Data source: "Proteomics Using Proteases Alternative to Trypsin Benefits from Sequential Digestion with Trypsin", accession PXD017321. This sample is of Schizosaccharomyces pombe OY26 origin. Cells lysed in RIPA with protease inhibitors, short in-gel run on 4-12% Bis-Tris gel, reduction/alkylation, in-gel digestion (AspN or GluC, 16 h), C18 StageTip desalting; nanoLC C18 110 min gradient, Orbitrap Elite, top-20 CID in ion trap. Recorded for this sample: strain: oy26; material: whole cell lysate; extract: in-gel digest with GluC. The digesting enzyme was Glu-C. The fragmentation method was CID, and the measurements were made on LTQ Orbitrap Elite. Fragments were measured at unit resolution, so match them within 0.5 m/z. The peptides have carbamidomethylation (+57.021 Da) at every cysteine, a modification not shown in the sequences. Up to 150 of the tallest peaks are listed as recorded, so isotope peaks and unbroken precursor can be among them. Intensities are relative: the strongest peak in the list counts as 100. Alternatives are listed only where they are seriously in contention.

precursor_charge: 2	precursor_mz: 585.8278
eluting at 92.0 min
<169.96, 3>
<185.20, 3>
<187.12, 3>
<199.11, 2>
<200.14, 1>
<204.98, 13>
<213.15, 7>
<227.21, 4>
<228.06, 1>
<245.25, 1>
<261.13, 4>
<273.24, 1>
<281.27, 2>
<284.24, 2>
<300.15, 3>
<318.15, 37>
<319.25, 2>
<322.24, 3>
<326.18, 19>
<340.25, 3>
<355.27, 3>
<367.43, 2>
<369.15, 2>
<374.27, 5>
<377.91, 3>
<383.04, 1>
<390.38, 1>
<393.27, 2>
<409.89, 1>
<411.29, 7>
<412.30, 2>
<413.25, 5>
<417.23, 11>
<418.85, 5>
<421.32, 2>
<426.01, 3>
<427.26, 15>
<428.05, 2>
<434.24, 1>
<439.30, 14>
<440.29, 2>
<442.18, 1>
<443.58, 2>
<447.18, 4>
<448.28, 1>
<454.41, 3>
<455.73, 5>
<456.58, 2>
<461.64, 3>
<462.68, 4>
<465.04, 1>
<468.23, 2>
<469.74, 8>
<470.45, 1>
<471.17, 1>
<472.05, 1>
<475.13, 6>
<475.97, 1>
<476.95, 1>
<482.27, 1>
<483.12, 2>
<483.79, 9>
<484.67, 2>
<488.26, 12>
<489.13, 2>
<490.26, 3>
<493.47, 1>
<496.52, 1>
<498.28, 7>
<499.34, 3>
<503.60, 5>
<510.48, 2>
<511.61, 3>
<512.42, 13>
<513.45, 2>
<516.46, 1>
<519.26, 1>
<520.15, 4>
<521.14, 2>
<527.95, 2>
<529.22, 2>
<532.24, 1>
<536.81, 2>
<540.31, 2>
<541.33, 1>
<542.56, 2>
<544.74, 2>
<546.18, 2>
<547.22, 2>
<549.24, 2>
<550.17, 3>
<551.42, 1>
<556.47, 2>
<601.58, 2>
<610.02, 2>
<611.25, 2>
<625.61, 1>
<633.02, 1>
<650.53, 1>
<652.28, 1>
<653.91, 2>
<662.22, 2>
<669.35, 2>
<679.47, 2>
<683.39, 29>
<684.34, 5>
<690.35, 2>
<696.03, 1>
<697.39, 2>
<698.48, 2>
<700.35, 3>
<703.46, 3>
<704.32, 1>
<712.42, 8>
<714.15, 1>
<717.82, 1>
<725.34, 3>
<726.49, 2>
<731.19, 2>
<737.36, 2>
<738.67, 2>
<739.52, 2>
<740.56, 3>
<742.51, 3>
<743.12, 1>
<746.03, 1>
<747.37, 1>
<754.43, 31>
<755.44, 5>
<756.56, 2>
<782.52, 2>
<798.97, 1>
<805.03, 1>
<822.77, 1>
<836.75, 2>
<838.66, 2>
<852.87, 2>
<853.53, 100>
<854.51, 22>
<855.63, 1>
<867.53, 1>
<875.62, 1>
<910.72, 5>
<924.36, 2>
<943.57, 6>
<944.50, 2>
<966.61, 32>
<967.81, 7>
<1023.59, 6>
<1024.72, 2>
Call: NLDRALAVLGE
Match confidence: very high, 99%
Modifications: none | Monoisotopic mass: 1169.6404 Da | Precursor error: +0.5 ppm | Intensity explained: 55% | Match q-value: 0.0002 | Organism: Schizosaccharomyces pombe | Precursor neutral mass: 1169.641 Da
Marked peaks:
mz,ion
204.98,y_2
318.15,y_3
417.23,y_4
488.26,y_5
943.57,y_9
683.39,b_6
754.43,b_7
853.53,b_8
427.26,b_8(2+)
966.61,b_9
483.79,b_9(2+)
1023.59,b_10
512.42,b_10(2+)
187.12,y_2-H2O
300.15,y_3-H2O
326.18,b_3-NH3
737.36,b_7-NH3
489.13,y_5 M+1
684.34,b_6 M+1
755.44,b_7 M+1
854.51,b_8 M+1
944.50,y_9 M+1
1024.72,b_10 M+1